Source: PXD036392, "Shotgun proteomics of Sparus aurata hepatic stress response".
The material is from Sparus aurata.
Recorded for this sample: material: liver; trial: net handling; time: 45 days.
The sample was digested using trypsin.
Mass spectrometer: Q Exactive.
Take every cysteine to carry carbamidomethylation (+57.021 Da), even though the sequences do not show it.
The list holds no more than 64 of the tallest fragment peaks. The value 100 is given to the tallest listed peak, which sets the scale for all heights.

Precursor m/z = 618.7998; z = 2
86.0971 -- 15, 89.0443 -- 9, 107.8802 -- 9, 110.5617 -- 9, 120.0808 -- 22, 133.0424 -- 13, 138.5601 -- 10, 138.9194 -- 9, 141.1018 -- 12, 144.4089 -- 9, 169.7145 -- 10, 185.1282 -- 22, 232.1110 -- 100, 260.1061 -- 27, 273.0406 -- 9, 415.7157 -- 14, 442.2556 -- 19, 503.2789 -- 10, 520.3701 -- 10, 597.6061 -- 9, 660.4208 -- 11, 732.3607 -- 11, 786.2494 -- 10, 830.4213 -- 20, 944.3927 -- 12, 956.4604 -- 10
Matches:
1. CVFPTEENLK (prob. 90%)
Mods: only the fixed ones
Molecular formula: C54H85N13O18S
Monoisotopic mass: 1235.5856 Da
Precursor error: -0.5 ppm
Matched intensity: 52%
Bond coverage: 3 of 9
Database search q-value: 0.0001
Measured neutral mass: 1235.585 Da
Stretches of unproven order: C1-V2, P4-E6, E7-K10
Peaks accounted for: 232.11: a2, 260.11: b2, 120.08: imm. F, 830.42: y7, 86.10: imm. L/I, 415.72: y7^2+, 133.04: a1, 503.28: y4